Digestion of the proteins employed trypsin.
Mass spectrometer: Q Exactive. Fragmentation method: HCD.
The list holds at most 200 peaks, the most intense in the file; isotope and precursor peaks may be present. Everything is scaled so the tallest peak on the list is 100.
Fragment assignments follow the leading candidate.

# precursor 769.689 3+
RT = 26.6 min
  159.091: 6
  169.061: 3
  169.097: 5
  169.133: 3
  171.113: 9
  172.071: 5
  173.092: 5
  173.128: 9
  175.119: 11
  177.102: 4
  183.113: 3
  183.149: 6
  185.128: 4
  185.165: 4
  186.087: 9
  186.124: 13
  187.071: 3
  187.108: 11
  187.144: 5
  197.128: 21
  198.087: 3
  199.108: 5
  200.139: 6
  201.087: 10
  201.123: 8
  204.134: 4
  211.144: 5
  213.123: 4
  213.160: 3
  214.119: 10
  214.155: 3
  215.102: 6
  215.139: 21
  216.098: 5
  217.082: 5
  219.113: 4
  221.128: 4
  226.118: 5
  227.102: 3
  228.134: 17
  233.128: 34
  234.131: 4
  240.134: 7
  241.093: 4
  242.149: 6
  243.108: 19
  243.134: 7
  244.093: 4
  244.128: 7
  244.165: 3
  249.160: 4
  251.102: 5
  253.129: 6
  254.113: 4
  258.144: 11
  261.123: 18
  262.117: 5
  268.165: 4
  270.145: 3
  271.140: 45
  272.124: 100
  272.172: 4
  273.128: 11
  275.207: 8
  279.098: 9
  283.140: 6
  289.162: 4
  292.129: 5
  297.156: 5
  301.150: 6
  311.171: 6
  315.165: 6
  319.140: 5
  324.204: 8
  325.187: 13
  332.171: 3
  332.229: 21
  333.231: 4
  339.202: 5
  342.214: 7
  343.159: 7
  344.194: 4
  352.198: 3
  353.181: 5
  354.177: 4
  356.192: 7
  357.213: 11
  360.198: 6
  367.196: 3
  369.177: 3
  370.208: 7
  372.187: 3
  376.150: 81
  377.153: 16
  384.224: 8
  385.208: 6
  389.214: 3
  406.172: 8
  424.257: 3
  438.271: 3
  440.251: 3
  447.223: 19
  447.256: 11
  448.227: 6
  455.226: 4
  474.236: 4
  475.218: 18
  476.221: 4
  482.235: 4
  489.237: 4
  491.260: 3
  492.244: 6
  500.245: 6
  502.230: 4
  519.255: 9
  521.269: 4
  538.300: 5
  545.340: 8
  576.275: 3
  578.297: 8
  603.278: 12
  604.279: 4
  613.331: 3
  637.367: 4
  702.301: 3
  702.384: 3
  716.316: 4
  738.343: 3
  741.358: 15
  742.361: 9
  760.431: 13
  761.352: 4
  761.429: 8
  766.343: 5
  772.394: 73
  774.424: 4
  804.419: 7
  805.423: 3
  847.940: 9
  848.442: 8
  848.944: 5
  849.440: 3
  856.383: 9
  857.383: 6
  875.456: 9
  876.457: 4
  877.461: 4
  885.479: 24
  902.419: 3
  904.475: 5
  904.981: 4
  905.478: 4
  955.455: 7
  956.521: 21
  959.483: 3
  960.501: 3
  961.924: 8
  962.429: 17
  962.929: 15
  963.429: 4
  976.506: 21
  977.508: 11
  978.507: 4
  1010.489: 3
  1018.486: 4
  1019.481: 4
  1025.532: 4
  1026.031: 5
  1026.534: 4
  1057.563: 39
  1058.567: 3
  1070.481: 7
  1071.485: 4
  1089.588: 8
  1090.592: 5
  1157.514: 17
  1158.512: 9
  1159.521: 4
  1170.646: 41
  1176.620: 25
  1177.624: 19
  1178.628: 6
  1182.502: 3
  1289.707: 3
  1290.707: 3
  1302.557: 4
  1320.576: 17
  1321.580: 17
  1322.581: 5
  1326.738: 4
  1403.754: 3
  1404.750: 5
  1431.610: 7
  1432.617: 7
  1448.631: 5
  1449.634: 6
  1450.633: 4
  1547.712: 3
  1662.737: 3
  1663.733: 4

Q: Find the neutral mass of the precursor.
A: 2306.045 Da, i.e. (m/z − 1.00728) × 3.

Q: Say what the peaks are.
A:
275.21	y2
332.23	y3
447.26	y4
578.30	y5
741.36	y6
856.38	y7
955.46	y8
1070.48	y9
1157.51	y10
1320.58	y11
1448.63	y12
1547.71	y13
1662.74	y14
961.92	y16++
272.12	b3
385.21	b4
1302.56	y11-H2O
1431.61	y12-NH3
254.11	b3-H2O
367.20	b4-H2O
244.13	a3
357.21	a4
273.13	b3 M+1
333.23	y3 M+1
742.36	y6 M+1
857.38	y7 M+1
962.43	y16++ M+1
962.93	y16++ M+2
963.43	y16++ M+3
1071.49	y9 M+1
1158.51	y10 M+1
1159.52	y10 M+2
1321.58	y11 M+1
1322.58	y11 M+2
1432.62	y12-NH3 M+1
1449.63	y12 M+1
1450.63	y12 M+2
1663.73	y14 M+1

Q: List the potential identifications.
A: AAEIPYDVQYSDVDYMDGKK (confidence 99%)
Likely co-fragmented peptide: VNGVLTALPVSEAGGR [z=2] - y1 175.12, b2 214.12, b3 271.14, y3 289.16, y4 360.20, b4 370.21, y5 489.24, y6 576.28, y8 772.39, y9 885.48, y10 956.52, y11 1057.56, y12 1170.65, y14 1326.74